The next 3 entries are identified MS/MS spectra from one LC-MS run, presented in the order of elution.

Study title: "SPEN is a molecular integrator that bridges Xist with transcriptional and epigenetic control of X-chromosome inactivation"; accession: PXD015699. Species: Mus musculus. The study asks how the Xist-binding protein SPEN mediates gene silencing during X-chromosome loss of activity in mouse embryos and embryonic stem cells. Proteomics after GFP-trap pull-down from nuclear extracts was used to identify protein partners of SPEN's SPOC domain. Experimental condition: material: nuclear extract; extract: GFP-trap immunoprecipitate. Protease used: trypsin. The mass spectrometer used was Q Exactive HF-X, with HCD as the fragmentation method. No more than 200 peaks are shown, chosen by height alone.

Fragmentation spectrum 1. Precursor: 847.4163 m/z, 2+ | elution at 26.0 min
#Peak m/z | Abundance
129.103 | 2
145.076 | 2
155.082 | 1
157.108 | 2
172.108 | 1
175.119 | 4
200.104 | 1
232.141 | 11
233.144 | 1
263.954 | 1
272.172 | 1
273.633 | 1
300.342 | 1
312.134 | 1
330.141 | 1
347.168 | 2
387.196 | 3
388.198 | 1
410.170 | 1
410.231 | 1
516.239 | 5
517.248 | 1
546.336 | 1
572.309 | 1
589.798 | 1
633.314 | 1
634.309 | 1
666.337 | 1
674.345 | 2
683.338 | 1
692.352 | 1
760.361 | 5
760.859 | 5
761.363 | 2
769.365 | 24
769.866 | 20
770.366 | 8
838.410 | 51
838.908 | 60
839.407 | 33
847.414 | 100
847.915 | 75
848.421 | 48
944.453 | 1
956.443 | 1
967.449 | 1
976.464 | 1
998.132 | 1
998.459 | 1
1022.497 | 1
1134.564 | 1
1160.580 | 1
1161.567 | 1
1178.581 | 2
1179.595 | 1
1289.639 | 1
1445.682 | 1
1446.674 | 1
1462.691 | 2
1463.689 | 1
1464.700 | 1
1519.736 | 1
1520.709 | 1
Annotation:
y1 175.119
y2 232.141
y3 347.168
y11 1178.581
y11++ 589.798
y14++ 769.365
b3 387.196
b4 516.239
b12++ 674.345
b13 1462.691
b14 1519.736
b14++ 760.361
y1-H2O 157.108
y3-NH3 330.141
y11-H2O 1160.580
y11-NH3 1161.567
y12-H2O 1289.639
y14-NH3 1520.709
y14-NH3++ 760.859
b13-NH3 1445.682
parent-H2O++ 838.410
parent-NH3++ 838.908
parent++ 847.414
int(GP) 155.082
y2 isotope 233.144
b3 isotope 388.198
y14-NH3++ isotope 761.363
y14++ isotope 769.866
y14++ 2nd isotope 770.366
parent-NH3++ isotope 839.407
parent++ isotope 847.915
parent++ 2nd isotope 848.421
y11 isotope 1179.595
b13-NH3 isotope 1446.674
b13 isotope 1463.689
b13 2nd isotope 1464.700
Candidate sequences:
1. RTEEGPTLSYGRDGR	90%
Calculated mass: 1692.8180 Da | Bond coverage: 6 of 14 | Neutral mass: 1692.818 Da

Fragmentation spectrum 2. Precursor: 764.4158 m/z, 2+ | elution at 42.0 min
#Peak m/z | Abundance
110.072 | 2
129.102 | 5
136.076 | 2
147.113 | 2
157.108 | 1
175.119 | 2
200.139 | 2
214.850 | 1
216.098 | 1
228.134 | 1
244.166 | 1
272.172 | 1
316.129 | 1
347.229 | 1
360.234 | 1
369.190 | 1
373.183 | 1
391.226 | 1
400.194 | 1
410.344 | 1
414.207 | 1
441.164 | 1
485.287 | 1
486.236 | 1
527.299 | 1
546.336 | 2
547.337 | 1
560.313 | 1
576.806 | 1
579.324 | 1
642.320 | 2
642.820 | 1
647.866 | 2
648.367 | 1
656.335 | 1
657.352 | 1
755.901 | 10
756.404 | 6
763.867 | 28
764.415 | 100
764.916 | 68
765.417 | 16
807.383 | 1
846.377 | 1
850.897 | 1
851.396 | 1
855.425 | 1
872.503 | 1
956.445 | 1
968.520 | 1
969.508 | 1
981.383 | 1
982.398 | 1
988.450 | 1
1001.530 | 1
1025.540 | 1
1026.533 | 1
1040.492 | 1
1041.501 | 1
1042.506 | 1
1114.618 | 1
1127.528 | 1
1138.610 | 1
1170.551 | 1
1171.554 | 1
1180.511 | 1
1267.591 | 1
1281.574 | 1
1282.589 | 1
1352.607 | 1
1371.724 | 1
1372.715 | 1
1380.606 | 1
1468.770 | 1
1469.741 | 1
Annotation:
y5 560.313
y8 872.503
y9 1001.530
y10 1114.618
y12 1371.724
b3 414.207
b4 527.299
b5 656.335
b7 855.425
b8 968.520
b9 1025.540
b10 1138.610
b11++ 647.866
y2-H2O 216.098
y3-NH3 373.183
y4-H2O 485.287
parent-NH3++ 755.901
parent++ 764.415
b11++ isotope 648.367
parent-NH3++ isotope 756.404
parent++ isotope 764.916
parent++ 2nd isotope 765.417
Candidate sequences:
1. RQELEQALGIRNT	99%
Calculated mass: 1526.8165 Da | Bond coverage: 9 of 12 | Neutral mass: 1526.817 Da

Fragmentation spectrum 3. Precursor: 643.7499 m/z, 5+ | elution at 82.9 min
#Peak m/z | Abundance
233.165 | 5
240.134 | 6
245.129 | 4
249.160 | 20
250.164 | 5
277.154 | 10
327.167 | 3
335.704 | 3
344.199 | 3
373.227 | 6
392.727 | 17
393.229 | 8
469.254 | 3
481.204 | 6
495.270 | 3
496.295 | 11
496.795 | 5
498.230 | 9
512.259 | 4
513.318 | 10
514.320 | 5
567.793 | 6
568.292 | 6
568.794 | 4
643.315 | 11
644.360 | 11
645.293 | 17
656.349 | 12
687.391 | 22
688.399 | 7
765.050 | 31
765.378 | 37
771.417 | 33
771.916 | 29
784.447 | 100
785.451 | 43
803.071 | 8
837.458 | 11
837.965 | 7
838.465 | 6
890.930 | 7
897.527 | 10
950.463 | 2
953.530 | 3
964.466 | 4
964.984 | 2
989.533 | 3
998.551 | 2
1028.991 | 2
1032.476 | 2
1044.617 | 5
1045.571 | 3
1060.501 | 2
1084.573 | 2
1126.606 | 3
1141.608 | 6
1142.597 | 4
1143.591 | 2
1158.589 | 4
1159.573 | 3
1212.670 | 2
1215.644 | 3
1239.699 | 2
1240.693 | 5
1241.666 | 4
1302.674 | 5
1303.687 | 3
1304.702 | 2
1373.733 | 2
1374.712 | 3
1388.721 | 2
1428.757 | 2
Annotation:
y5 687.391
y5++ 344.199
y6 784.447
y6++ 392.727
y7 897.527
y8 1044.617
y10 1215.644
y11 1302.674
y12 1373.733
y14++ 771.417
b9 998.551
b10 1126.606
b11 1239.699
b15++ 837.458
y9-NH3 1141.608
int(PAA) 240.134
int(PF) 245.129
int(PAAS) 327.167
int(PAASGN) 498.230
y6++ isotope 393.229
y5 isotope 688.399
y14++ isotope 771.916
y6 isotope 785.451
b15++ isotope 837.965
b15++ 2nd isotope 838.465
y11 isotope 1303.687
Candidate sequences:
1. GTKPFKPLEQLMGVFPAASGNFLPPTWRK	90%
Calculated mass: 3213.7161 Da | Bond coverage: 11 of 28 | Neutral mass: 3213.713 Da